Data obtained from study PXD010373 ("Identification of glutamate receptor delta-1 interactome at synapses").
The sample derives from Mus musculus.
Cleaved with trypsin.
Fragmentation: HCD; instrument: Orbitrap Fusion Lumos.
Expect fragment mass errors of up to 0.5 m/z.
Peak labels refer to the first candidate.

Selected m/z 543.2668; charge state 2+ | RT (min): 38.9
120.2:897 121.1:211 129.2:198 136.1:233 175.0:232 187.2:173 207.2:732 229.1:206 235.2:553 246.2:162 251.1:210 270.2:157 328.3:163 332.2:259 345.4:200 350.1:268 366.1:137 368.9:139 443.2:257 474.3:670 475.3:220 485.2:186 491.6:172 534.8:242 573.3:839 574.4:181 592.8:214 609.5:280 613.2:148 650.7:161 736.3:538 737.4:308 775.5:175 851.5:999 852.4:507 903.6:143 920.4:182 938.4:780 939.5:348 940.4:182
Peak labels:
- 175.0: y(1)
- 246.2: y(2)
- 474.3: y(4)
- 573.3: y(5)
- 736.3: y(6)
- 368.9: y(6)++
- 851.5: y(7)
- 938.4: y(8)
- 235.2: b(2)
- 350.1: b(3)
- 229.1: y(2)-NH3
- 920.4: y(8)-H2O
- 332.2: b(3)-H2O
- 207.2: a(2)
- 485.2: a(4)
- 136.1: Imm-Y
- 475.3: y(4) 13C
- 574.4: y(5) 13C
- 737.4: y(6) 13C
- 852.4: y(7) 13C
- 939.5: y(8) 13C
What it could be:
* FSDYVEVAR: 0.99
Modified residues: none
Precursor error: +0.1 ppm
Explained intensity: 66%
Bonds covered: 7 of 8
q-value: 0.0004
Protein: Phosphatase and actin regulator 3 (Phactr3, Q8BYK5)
Measured neutral mass: 1084.519 Da